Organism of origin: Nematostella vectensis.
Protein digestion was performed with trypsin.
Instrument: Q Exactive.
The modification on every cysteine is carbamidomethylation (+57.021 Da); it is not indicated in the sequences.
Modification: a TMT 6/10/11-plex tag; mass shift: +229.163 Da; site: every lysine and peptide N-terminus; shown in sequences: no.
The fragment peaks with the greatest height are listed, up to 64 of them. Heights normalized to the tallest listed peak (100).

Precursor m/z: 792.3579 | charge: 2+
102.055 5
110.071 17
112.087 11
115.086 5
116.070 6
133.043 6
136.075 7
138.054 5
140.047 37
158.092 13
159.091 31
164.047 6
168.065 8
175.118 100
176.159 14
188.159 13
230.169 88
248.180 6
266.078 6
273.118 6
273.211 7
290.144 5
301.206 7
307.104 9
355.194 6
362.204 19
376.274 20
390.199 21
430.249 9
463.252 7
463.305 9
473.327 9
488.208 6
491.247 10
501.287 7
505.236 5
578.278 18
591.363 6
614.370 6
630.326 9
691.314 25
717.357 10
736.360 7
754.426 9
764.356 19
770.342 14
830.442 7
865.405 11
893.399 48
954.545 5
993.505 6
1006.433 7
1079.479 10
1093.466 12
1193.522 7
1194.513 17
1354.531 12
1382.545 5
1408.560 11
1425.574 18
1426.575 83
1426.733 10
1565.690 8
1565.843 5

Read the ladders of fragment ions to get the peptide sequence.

A precursor at m/z 792.3579 with charge 2+ means a neutral mass of 1582.701 Da.

Start at 19.018 (water plus a proton) and follow the y series from the C-terminus:
y1 175.118: +156.100 = R
y2 290.144: +115.026 = D
y4 505.236: +215.092 = possibly N + T, or Q + S (order not shown)
y5 691.314: +186.078 = W
y7 1006.433: +315.119 = possibly E + W (order not shown)
y8 1093.466: +87.033 = S
y9 1194.513: +101.047 = T
Remaining mass between the last y ion and MH+: 389.20 = C(+57.02) with the terminal +229.16

For the b series, read from the N-terminus and start from a proton (1.007):
b1 390.199: +389.192 = C(+57.02) with the terminal +229.16
b2 491.247: +101.048 = T
b3 578.278: +87.031 = S
b4 764.356: +186.078 = W
b5 893.399: +129.043 = E
b6 1079.479: +186.080 = W
b7 1193.522: +114.043 = N
Gap between the last b ion and the whole peptide (MH+, less water): 372.18 = perhaps W + W

The complement of y 290.144 lies 101.05 from b 1193.522: T

For the matched peptide, CTSWEWNTDR, the calculated mass is 1582.704 Da.

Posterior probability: 0.99
Explained peaks: 102.055 Imm-E, 112.087 Imm-R-NH3, 133.043 Imm-C(cam), 158.092 y1-NH3, 159.091 Imm-W, 175.118 y1, 230.169 whole tag, 273.118 y2-NH3, 290.144 y2, 362.204 a1, 390.199 b1, 463.252 a2, 488.208 y4-NH3, 491.247 b2, 505.236 y4, 578.278 b3, 691.314 y5, 736.360 a4, 764.356 b4, 865.405 a5, 893.399 b5, 1006.433 y7, 1079.479 b6, 1093.466 y8, 1193.522 b7, 1194.513 y9